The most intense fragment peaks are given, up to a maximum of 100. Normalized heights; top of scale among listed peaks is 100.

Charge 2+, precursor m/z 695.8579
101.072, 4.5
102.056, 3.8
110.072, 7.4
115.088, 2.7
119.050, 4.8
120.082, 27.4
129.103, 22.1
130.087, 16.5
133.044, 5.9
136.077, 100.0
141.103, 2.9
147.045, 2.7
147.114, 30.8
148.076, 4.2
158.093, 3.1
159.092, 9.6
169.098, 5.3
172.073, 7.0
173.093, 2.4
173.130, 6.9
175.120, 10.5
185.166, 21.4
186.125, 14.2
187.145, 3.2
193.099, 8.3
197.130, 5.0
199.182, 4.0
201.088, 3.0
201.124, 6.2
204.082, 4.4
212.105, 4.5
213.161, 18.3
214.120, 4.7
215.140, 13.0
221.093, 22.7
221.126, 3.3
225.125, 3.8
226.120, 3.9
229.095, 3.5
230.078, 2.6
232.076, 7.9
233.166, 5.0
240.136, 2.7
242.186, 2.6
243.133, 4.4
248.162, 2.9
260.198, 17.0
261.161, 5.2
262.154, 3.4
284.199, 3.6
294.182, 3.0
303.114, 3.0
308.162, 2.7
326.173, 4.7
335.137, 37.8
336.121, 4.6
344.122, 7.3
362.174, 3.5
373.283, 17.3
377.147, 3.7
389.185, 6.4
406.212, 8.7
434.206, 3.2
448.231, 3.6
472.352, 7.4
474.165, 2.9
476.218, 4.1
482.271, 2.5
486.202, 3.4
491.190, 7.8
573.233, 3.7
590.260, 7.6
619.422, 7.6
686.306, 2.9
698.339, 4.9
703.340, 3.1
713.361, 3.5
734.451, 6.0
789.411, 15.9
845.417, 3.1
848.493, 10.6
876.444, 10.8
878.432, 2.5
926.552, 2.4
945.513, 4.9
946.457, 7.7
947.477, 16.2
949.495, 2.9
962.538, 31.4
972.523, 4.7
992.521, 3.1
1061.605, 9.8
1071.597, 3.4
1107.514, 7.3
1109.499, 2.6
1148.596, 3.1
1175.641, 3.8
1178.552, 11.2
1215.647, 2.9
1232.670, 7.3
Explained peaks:
* 175.120 = y1
* 262.154 = y2
* 448.231 = y3
* 789.411 = y6
* 876.444 = y7
* 947.477 = y8
* 1107.514 = y9
* 1178.552 = y10
* 213.161 = b2
* 284.199 = b3
* 158.093 = y1-NH3
* 185.166 = a2
* 133.044 = immonium C(cam)
* 159.092 = immonium W
Suggested sequence: VLAC(cam)ASPLMWSR - 0.99
Elemental formula: C61H99N17O16S2 | Calculated monoisotopic mass: 1389.6897 Da | Mass error: +8.3 ppm | Explained intensity: 17% | Bonds covered: 8 of 11 | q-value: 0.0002 | Protein: Calcium channel YVC1 (YVC1, Q5A2J7) | Protein positions: 343-354 | Precursor neutral mass: 1389.701 Da | Stretches of unproven order: V1-L2, P7-M9

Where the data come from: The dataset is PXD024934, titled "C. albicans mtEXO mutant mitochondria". Sample from Candida albicans. Conditions of this sample: material: isolated mitochondria; extract: FASP trypsin digest. Digestion protease: trypsin. Spectra from LTQ Orbitrap Elite, fragmentation method HCD.